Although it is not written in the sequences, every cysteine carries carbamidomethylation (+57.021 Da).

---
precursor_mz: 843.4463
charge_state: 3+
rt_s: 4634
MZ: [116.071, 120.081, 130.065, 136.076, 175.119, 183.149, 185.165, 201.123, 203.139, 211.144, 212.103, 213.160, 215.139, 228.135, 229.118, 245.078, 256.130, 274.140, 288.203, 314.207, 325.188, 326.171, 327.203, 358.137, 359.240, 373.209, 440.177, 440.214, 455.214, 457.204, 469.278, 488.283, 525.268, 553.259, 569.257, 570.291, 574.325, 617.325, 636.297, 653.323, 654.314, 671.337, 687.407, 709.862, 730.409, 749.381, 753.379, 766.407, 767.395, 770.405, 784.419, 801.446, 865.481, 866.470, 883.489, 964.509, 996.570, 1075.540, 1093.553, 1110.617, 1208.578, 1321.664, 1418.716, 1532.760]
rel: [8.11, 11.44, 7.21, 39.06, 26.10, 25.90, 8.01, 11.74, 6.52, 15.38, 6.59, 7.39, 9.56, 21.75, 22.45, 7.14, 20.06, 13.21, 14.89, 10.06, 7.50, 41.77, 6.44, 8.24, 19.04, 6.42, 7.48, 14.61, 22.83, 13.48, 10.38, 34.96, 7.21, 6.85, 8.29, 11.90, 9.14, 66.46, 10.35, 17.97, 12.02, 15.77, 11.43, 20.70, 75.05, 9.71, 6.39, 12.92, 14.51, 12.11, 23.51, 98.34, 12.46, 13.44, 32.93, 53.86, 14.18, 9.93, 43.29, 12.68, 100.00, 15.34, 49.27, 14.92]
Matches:
#1 IDANGVTLVINPLDEYAIEEALR (0.99)
Calculated mass: 2527.3170 Da
Intensity explained: 86%
Neutral mass: 2527.317 Da
Fragment annotation: immonium Y (136.08) | y1 (175.12) | internal PL-CO (183.15) | internal LV-CO (185.17) | a2 (201.12) | internal PL (211.14) | internal NP (212.10) | internal LV (213.16) | internal TL (215.14) | internal IN (228.14) | b2 (229.12) | internal DE (245.08) | y2 (288.20) | internal VTL (314.21) | internal INP (325.19) | internal PLD (326.17) | internal VIN (327.20) | internal DANG (358.14) | y3 (359.24) | internal NPLD (440.21) | internal PLDE (455.21) | y4 (488.28) | b6-NH3 (553.26) | b6 (570.29) | y5 (617.33) | b7-H2O (653.32) | b7-NH3 (654.31) | b7 (671.34) | y12++ (709.86) | y6 (730.41) | b8-H2O (766.41) | b8-NH3 (767.40) | b8 (784.42) | y7 (801.45) | b9-H2O (865.48) | b9-NH3 (866.47) | b9 (883.49) | y8 (964.51) | b10 (996.57) | y9-H2O (1075.54) | y9 (1093.55) | b11 (1110.62) | y10 (1208.58) | y11 (1321.66) | y12 (1418.72) | y13 (1532.76)

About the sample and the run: For digestion, trypsin was used. Fragmentation was carried out by HCD, with Orbitrap Exploris 480 as the instrument.